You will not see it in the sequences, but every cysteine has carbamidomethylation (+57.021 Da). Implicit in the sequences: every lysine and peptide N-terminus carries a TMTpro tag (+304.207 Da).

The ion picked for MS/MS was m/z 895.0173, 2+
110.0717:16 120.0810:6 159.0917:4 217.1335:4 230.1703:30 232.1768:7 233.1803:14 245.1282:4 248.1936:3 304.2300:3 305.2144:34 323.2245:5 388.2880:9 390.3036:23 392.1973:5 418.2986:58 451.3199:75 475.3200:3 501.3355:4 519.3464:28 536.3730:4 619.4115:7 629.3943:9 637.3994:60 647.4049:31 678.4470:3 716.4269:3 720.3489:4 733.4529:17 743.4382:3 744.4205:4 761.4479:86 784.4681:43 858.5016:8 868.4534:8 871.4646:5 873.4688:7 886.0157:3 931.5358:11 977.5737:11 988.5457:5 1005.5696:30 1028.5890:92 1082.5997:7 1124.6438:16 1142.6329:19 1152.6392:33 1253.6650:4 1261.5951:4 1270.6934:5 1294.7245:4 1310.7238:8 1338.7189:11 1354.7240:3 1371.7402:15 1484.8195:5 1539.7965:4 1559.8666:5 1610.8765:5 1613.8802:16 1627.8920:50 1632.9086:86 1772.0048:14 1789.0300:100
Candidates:
1. LTQNPFFWK - 99%
Chemical formula: C75[13C]14H131N15[15N]4O19 | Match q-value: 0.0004
Peak assignments:
110.0717 16 ?
120.0810 6 imm F
159.0917 4 imm W
217.1335 4 internal PF-CO
230.1703 30 ?
232.1768 7 ?
233.1803 14 ?
245.1282 4 internal PF
248.1936 3 ?
304.2300 3 ?
305.2144 34 cleaved tag
323.2245 5 ?
388.2880 9 ?
390.3036 23 a1+
392.1973 5 internal PFF
418.2986 58 b1+
451.3199 75 y1+
475.3200 3 ?
501.3355 4 b2-H2O+
519.3464 28 b2+
536.3730 4 ?
619.4115 7 a3+
629.3943 9 b3-H2O+
637.3994 60 y2+
647.4049 31 b3+
678.4470 3 ?
716.4269 3 ?
720.3489 4 ?
733.4529 17 a4+
743.4382 3 b4-H2O+
744.4205 4 b4-NH3+
761.4479 86 b4+
784.4681 43 y3+
858.5016 8 b5+
868.4534 8 ?
871.4646 5 ?
873.4688 7 ?
886.0157 3 precursor-H2O++
931.5358 11 y4+
977.5737 11 a6+
988.5457 5 b6-NH3+
1005.5696 30 b6+
1028.5890 92 y5+
1082.5997 7 ?
1124.6438 16 a7+
1142.6329 19 y6+
1152.6392 33 b7+
1253.6650 4 y7-NH3+
1261.5951 4 ?
1270.6934 5 y7+
1294.7245 4 ?
1310.7238 8 a8+
1338.7189 11 b8+
1354.7240 3 y8-NH3+
1371.7402 15 y8+
1484.8195 5 ?
1539.7965 4 ?
1559.8666 5 ?
1610.8765 5 ?
1613.8802 16 ?
1627.8920 50 ?
1632.9086 86 ?
1772.0048 14 ?
1789.0300 100 precursor+

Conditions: Sample organism: Python bivittatus. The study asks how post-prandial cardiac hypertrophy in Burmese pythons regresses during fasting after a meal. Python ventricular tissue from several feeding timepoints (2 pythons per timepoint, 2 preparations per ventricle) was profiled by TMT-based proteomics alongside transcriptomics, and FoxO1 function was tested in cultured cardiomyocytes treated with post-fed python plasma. The sample: material: heart ventricle tissue; mixed: pooled feeding timepoints (TMT multiplex). Digestion of the proteins employed trypsin. For these measurements the instrument was Q Exactive HF-X. The peak lists were processed by MaxQuant, which moves fragments of known charge to their 1+ m/z.